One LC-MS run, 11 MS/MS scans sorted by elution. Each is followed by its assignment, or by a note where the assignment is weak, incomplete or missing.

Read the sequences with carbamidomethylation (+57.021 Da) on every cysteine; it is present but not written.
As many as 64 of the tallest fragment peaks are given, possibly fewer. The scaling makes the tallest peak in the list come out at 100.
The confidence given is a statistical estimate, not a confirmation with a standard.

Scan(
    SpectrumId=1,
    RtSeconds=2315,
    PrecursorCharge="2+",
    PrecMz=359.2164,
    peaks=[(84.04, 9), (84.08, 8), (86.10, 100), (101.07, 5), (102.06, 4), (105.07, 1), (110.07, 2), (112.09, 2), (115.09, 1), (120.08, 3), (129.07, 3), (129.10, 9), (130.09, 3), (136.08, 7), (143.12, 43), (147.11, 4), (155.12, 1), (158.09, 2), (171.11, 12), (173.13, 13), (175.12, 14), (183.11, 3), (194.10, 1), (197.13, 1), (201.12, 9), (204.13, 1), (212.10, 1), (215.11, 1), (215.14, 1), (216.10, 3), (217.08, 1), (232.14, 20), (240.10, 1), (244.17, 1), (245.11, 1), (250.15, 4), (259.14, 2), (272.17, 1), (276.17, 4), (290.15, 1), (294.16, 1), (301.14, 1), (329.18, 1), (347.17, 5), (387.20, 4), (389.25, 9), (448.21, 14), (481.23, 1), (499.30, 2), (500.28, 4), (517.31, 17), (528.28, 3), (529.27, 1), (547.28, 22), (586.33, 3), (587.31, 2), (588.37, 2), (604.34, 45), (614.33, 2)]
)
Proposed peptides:
* LSGATIR: 35%
* something unlisted: 65%
Annotation: 86.10 is Imm-L/I, 101.07 is internal-GA-CO, 112.09 is Imm-R-NH3, 129.07 is internal-GA, 158.09 is y1-NH3, 173.13 is a2, 175.12 is y1, 183.11 is b2-H2O, 197.13 is internal-TI-H2O, 201.12 is b2, 215.14 is internal-TI, 216.10 is internal-SGA, 250.15 is y5-H2O 2+, 294.16 is y6-NH3 2+, 329.18 is b4, 389.25 is y3, 499.30 is y5-H2O, 500.28 is y5-NH3, 517.31 is y5, 586.33 is y6-H2O, 587.31 is y6-NH3, 604.34 is y6

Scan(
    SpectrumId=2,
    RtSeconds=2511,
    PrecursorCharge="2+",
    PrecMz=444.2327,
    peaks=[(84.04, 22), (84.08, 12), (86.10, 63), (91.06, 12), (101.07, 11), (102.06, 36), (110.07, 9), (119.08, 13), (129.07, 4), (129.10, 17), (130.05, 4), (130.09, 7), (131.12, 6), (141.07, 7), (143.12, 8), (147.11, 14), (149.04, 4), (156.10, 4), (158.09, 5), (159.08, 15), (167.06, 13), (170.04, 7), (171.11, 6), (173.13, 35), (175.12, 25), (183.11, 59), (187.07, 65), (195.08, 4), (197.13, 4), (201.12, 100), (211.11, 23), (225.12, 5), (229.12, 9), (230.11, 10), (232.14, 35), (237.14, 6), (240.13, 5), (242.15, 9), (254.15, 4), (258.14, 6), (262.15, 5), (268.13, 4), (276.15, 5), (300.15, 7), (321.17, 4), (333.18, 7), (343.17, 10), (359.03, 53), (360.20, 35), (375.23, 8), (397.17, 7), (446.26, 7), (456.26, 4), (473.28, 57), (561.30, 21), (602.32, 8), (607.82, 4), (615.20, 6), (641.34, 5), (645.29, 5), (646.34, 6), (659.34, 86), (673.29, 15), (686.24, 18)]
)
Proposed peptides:
* EVGELQGR: 99%
Formula: C36H62N12O14 | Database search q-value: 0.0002
Annotation: 84.04 is Imm-E-H2O, 86.10 is Imm-L/I, 101.07 is Imm-Q, 102.06 is a1, 158.09 is y1-NH3, 159.08 is internal-GE-CO, 175.12 is y1, 187.07 is internal-GE, 201.12 is a2, 211.11 is b2-H2O, 229.12 is b2, 232.14 is y2, 237.14 is y4 2+, 242.15 is internal-LQ, 258.14 is a3, 268.13 is b3-H2O, 300.15 is internal-GEL, 321.17 is y6-H2O 2+, 343.17 is y3-NH3, 360.20 is y3, 397.17 is b4-H2O, 456.26 is y4-NH3, 473.28 is y4, 602.32 is y5, 641.34 is y6-H2O, 659.34 is y6

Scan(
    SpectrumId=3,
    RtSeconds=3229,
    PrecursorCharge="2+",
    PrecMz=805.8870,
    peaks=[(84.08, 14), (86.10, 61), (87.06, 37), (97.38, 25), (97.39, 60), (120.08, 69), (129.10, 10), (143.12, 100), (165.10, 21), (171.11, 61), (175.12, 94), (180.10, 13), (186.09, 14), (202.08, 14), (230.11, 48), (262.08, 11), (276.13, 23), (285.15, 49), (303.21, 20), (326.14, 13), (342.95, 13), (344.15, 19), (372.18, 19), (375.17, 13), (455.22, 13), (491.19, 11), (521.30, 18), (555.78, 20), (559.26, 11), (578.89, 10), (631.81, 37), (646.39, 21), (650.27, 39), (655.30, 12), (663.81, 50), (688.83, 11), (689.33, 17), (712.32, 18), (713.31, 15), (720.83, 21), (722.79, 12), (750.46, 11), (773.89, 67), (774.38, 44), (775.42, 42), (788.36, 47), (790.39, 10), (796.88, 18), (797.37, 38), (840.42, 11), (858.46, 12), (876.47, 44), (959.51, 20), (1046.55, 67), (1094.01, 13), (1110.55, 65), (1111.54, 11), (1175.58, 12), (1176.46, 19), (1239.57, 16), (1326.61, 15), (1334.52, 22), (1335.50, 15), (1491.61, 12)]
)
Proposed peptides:
* GLNSESM[Oxidation]TEETLKR: 99%
Formula: C64H111N19O27S | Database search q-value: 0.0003
Annotation: 84.08 is Imm-K-NH3, 86.10 is Imm-L/I, 87.06 is Imm-N, 143.12 is a2, 171.11 is b2, 175.12 is y1, 202.08 is internal-NS, 285.15 is b3, 303.21 is y2, 372.18 is b4, 555.78 is y9 2+, 631.81 is y11-CH4SO 2+, 646.39 is y5, 655.30 is y11-NH3 2+, 663.81 is y11 2+, 688.83 is y12-CH4SO 2+, 689.33 is y12-CH4SO 2+ M+1, 712.32 is y12-NH3 2+, 720.83 is y12 2+, 775.42 is y6, 796.88 is parent-H2O 2+, 797.37 is parent-NH3 2+, 858.46 is y7-H2O, 876.47 is y7, 959.51 is y8-CH4SO, 1046.55 is y9-CH4SO, 1110.55 is y9, 1175.58 is y10-CH4SO, 1239.57 is y10, 1326.61 is y11

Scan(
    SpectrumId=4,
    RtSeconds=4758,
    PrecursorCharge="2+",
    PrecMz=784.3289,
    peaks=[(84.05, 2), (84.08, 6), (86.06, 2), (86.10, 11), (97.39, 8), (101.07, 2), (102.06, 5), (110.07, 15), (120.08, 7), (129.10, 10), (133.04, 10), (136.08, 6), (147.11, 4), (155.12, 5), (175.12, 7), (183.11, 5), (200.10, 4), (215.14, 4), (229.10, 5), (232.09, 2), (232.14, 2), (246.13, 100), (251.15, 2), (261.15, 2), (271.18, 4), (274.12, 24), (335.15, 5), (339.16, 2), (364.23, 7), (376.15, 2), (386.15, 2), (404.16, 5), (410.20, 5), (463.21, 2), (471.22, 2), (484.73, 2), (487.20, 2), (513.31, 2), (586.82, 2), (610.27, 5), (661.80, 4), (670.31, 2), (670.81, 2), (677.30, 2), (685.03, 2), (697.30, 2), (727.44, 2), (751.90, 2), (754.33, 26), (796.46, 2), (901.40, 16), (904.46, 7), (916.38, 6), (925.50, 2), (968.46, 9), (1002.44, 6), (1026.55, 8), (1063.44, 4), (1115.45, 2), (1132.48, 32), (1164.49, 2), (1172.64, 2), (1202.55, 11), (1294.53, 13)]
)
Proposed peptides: none found

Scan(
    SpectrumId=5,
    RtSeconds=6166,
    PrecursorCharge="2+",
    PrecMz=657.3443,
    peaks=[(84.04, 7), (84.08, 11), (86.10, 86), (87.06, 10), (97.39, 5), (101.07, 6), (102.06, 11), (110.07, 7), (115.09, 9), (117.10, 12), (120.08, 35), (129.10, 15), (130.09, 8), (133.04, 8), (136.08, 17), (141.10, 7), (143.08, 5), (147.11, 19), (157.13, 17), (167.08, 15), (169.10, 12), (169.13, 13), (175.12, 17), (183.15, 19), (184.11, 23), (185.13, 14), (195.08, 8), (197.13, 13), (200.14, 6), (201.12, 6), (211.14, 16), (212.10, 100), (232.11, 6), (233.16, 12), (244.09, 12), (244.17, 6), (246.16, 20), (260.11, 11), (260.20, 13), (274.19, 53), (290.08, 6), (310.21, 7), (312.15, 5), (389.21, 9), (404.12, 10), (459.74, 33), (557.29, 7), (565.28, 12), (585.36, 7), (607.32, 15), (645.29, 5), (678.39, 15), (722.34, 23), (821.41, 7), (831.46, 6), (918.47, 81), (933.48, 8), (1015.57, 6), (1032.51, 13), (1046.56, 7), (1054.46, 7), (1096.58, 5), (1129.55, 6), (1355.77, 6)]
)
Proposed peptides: unassigned

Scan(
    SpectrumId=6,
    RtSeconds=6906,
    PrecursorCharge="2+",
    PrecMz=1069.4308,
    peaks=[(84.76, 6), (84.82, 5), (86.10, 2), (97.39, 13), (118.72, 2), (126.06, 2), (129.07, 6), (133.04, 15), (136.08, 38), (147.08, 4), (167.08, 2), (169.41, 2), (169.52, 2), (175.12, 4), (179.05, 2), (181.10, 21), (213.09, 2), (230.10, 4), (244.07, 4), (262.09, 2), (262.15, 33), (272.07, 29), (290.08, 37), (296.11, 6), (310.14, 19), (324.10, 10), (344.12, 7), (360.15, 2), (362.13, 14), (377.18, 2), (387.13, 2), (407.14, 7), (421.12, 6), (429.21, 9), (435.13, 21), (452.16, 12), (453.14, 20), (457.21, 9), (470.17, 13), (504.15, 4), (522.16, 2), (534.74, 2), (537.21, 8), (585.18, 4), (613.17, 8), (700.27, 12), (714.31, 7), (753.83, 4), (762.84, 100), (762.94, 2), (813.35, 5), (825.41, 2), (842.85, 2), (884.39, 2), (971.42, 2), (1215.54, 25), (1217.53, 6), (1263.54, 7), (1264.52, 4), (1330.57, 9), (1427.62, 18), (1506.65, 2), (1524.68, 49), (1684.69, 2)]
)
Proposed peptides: not identified
Seems to contain ions of: ECYCPPDFPSALYCDSR, 2+, precursor 1068.93. Ions: 175.12 is y1, 262.15 is y2, 290.08 is b2, 377.18 is y3, 453.14 is b3, 537.21 is y4, 613.17 is b4, 700.27 is y5, 813.35 is y6, 1215.54 is y10, 1330.57 is y11, 1427.62 is y12, 1524.68 is y13

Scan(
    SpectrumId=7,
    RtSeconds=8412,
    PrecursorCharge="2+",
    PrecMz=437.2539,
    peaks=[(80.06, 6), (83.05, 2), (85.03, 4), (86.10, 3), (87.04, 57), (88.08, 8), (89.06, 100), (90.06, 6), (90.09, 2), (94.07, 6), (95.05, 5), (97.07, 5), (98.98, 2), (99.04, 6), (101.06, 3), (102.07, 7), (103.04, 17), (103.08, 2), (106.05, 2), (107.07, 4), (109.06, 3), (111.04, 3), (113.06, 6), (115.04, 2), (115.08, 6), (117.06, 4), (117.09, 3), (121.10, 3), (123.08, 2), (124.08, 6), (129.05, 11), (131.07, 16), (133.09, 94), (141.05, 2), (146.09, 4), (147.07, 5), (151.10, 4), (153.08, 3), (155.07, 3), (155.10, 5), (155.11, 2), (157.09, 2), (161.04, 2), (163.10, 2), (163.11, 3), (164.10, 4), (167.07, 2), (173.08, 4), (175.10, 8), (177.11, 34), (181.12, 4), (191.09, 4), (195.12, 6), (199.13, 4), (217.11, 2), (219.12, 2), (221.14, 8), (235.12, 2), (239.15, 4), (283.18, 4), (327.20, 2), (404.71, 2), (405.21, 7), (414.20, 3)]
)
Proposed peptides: unknown

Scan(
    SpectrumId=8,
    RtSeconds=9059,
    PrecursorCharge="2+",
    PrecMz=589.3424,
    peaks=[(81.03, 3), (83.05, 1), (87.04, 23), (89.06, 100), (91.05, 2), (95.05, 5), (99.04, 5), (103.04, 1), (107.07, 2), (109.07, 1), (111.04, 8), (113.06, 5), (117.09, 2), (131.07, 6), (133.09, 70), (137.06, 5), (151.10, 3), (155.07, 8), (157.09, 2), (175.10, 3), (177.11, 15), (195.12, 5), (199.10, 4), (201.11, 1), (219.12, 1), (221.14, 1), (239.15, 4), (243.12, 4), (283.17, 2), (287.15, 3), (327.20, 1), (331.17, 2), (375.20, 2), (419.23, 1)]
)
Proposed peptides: none found

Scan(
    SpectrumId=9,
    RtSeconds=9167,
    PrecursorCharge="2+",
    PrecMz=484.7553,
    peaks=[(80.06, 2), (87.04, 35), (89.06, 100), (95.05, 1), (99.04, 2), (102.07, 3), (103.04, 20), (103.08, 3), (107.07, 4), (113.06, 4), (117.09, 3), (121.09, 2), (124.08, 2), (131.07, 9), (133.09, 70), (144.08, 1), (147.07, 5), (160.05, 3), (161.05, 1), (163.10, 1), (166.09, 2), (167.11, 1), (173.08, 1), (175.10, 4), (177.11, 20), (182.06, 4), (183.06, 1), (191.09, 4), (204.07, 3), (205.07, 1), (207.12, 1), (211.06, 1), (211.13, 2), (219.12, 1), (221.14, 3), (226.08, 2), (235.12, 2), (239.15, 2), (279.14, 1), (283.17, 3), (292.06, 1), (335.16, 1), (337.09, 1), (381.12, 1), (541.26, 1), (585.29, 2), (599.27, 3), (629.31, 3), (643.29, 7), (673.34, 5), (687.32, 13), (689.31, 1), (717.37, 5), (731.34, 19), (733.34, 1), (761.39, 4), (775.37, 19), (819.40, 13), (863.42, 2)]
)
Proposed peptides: no confident match

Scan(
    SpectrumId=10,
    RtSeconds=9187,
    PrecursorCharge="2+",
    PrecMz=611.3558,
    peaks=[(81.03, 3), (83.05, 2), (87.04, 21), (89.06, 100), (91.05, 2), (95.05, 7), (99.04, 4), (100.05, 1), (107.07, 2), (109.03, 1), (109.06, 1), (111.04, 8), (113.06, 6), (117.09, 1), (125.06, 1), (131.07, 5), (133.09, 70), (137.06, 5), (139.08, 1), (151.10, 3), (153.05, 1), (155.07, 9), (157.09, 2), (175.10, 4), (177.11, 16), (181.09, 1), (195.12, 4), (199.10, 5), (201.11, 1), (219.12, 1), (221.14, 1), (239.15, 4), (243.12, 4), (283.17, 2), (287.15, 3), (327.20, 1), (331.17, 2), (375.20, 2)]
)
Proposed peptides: unassigned

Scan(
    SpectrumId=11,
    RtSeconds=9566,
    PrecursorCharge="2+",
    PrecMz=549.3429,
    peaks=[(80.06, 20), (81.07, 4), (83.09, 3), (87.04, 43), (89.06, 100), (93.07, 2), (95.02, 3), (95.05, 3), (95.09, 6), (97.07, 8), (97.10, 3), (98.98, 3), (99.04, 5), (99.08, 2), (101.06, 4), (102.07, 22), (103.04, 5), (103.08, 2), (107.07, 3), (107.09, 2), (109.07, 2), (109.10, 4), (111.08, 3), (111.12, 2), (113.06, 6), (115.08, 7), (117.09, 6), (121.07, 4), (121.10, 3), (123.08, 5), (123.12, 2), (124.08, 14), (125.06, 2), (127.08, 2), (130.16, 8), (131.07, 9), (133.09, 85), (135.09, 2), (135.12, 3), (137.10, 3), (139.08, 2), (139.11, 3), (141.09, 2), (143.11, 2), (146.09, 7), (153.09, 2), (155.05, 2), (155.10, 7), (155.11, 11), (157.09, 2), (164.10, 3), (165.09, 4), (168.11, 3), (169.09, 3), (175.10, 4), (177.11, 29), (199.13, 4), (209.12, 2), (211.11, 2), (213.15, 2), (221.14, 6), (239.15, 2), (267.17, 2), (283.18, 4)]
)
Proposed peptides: not identified

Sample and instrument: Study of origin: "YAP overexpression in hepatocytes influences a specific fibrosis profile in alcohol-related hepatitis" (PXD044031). The sample derives from Homo sapiens. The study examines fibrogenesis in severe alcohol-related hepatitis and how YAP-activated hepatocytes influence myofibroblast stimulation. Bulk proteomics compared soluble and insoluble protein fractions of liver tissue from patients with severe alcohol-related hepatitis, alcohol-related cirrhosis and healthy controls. The proteins underwent trypsin digestion. Peptides were fragmented with HCD and the spectra were recorded on Q Exactive Plus.